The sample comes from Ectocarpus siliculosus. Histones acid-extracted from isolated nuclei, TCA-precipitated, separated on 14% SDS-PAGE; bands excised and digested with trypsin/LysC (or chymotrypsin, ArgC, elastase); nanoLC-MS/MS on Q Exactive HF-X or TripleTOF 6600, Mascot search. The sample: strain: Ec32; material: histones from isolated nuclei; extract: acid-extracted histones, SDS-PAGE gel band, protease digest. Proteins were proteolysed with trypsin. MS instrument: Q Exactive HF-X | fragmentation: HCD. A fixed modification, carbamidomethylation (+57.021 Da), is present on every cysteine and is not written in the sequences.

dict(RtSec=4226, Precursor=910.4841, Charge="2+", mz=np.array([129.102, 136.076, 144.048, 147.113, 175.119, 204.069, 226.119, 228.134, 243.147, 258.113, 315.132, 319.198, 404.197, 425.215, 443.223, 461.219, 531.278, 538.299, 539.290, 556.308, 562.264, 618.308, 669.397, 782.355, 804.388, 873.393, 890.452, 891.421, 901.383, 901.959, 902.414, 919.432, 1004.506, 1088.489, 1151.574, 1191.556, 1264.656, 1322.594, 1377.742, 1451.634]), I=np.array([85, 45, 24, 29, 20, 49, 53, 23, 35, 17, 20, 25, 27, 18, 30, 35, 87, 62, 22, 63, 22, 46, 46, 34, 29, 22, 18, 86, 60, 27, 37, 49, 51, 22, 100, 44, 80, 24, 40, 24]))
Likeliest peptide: EANKLIFISWSPDTAK
Reliability: 99%
Competing matches: n/a
Modifications: none | Monoisotopic mass: 1818.9516 Da | Mass error: +1.1 ppm | Explained intensity: 57% | Protein: ADF-H domain-containing protein (Esi_0349_0021, D7FYP5) | Neutral mass: 1818.954 Da | Order taken from the database: E1-N3, P12-D13, T14-A15
Interpreted peaks: y1-H2O = 129.102; y1 = 147.113; int(NK) = 243.147; b3 = 315.132; y3 = 319.198; b4-H2O = 425.215; b4 = 443.223; y5 = 531.278; b5-H2O = 538.299; b5 = 556.308; y6 = 618.308; b6 = 669.397; y7 = 804.388; y8 = 891.421; y9 = 1004.506; y10 = 1151.574; y11 = 1264.656; y12 = 1377.742